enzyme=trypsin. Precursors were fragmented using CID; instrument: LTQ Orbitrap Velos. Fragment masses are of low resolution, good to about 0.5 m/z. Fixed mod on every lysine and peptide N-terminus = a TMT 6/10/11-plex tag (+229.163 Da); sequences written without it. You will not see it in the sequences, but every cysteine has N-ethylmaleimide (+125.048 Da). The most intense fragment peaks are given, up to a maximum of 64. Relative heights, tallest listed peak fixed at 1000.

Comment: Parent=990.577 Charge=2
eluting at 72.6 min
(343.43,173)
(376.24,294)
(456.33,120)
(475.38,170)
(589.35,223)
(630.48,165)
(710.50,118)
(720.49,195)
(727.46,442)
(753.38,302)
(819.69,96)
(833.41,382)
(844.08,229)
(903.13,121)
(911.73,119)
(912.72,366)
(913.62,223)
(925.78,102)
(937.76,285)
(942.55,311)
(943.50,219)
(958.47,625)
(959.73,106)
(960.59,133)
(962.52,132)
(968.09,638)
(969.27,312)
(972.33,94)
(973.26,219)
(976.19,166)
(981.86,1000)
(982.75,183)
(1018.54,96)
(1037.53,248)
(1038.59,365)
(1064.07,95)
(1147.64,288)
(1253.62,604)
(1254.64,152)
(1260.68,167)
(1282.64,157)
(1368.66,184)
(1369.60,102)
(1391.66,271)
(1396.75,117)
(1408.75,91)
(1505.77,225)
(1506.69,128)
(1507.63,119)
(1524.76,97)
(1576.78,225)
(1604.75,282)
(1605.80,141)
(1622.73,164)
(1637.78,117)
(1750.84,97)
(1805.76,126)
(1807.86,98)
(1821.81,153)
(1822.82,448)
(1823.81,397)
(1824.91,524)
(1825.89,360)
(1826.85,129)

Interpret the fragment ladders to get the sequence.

At charge 2+, a precursor m/z of 990.577 gives a neutral mass of 1979.139 Da.

The y ladder begins at 19.018 (water plus a proton) and is read from the C-terminus:
y1 376.24: +357.22 = K(+229.16)
y2 475.38: +99.14 = V
y3 589.35: +113.97 = N
y4 720.49: +131.14 = M
y5 833.41: +112.92 = L/I
y6 962.52: +129.11 = E
y8 1253.62: +291.10 = possibly Q + Y (order not shown)
y9 1368.66: +115.04 = D
y10 1524.76: +156.10 = R
y11 1637.78: +113.02 = L/I
The whole peptide (MH+) lies 342.37 above the last y ion, matching L/I with the terminal +229.16

From a start of one proton (1.007), the b ions read from the N-terminal end:
b2 456.33: +455.32 = possibly E + P, or L/I + L/I, after taking off the terminal +229.16 (order not shown)
b4 727.46: +271.13 = possibly D + R (order not shown)
b6 1018.54: +291.08 = possibly Q + Y (order not shown)
b7 1147.64: +129.10 = E
b8 1260.68: +113.04 = L/I
b9 1391.66: +130.98 = M
b10 1505.77: +114.11 = N
b11 1604.75: +98.98 = V
From the final b ion to the full peptide (MH+, water subtracted): 357.39 = K(+229.16)

Partial sequence: LLRD(291.08 Da)ELMNVK. Read L as L or I.

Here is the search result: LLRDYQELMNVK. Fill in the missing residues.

YQ weighs 291.122, for the gap of 291.08.
Calculated mass 1979.128 Da; observed 1979.139 Da.

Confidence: confident
Identified fragments: 981.86 [p-H2O^2] | 1253.62 [y8] | 727.46 [b4] | 833.41 [y5] | 753.38 [b10^2] | 376.24 [y1] | 1147.64 [b7] | 1604.75 [b11] | 1391.66 [b9] | 1505.77 [b10] | 1576.78 [a11] | 589.35 [y3] | 720.49 [y4] | 1368.66 [y9] | 475.38 [y2] | 1260.68 [b8] | 1254.64 [y8+i] | 1605.80 [b11+i] | 962.52 [y6] | 1506.69 [b10+i] | 456.33 [b2] | 710.50 [b4-NH3] | 1637.78 [y11] | 1369.60 [y9+i] | 1524.76 [y10] | 819.69 [y11^2] | 1018.54 [b6]